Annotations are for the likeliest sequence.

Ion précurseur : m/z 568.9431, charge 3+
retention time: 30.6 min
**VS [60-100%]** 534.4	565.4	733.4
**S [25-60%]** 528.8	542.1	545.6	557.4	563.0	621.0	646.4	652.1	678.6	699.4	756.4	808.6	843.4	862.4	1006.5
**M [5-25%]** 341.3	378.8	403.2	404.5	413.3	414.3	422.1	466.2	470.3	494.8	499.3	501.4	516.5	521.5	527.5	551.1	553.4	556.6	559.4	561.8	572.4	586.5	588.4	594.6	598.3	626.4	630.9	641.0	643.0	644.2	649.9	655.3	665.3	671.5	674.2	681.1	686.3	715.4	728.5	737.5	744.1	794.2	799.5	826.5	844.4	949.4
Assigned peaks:
y4: 403.2
y5 +R: 559.4
y6 +S: 646.4
y7 +S: 733.4
y8 +E: 862.4
y9 +S: 949.4
y10 +G: 1006.5
b3 +IRA: 341.3
b4 +E: 470.3
b6 +TQ: 699.4
b7 +G: 756.4
b7++: 378.8
b8 +S: 843.4
b12++: 652.1
b14++ +PS: 744.1
b15++ +E: 808.6
b5-H2O: 553.4
a7: 728.5
b8 isotope: 844.4
First choice: IRAETQGSESSRPSEA
ID confidence: 99%
PTMs: none; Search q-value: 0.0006; Protein: B-cell CLL/lymphoma 7 protein family member C (BCL7C, A0A6J0USL8); Position in protein: 210-225; Order taken from the database: I1-A3, T5-Q6, P13-S14

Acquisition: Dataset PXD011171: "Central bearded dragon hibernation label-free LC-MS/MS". Taxon: Pogona vitticeps. Protein cleavage by trypsin. Instrument = Orbitrap Fusion Lumos. Expect fragment mass errors of up to 0.5 m/z.